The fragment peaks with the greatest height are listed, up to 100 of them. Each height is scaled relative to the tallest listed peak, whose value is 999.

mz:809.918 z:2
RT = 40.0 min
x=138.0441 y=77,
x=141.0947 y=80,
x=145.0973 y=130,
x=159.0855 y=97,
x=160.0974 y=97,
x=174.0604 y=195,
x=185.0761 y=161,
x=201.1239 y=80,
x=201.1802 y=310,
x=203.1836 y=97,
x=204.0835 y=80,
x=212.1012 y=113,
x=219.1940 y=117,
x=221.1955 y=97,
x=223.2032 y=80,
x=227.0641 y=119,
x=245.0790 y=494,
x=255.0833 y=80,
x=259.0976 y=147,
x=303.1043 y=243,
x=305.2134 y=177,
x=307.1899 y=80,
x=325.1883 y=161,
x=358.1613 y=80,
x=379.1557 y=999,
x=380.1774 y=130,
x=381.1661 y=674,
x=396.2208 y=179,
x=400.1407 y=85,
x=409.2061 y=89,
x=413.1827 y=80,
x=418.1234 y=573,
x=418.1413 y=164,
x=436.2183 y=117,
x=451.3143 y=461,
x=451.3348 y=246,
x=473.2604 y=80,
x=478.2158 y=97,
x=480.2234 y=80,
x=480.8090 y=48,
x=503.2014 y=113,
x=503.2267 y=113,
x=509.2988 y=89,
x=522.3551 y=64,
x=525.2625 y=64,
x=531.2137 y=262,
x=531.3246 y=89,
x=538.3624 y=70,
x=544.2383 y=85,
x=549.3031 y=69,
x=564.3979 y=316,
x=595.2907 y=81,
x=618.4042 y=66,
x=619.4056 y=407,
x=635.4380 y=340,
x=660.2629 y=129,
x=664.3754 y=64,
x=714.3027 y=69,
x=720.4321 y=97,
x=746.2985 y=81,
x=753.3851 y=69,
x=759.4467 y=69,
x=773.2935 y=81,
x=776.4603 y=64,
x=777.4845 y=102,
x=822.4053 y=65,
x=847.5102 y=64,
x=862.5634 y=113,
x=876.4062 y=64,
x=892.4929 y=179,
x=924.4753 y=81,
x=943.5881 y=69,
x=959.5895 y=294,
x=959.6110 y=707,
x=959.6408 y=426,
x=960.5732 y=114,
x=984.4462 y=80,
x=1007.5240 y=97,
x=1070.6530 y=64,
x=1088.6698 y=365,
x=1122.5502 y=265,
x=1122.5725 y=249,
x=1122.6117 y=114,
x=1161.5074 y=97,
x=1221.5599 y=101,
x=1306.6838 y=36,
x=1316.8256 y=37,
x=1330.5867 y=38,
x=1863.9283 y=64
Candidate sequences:
  (ac)-MEDIEPNLAIK(itraq8) (0.99)
Modified residues: acetylation on the N-terminus and an iTRAQ 8-plex tag on K11; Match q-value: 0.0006
Fragment annotation:
451.3143 → y1
564.3979 → y2
635.4380 → y3
862.5634 → y5
959.6110 → y6
1088.6698 → y7
174.0604 → b1
303.1043 → b2
418.1234 → b3
531.2137 → b4
660.2629 → b5
984.4462 → b8
618.4042 → y3-NH3
1070.6530 → y7-H2O
325.1883 → internal PNL
358.1613 → internal EDI
305.2134 → tag ion

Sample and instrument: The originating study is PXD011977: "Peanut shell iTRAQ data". The sample was taken from Arachis hypogaea. Protease for the digest: trypsin. The spectra were recorded on TripleTOF 5600.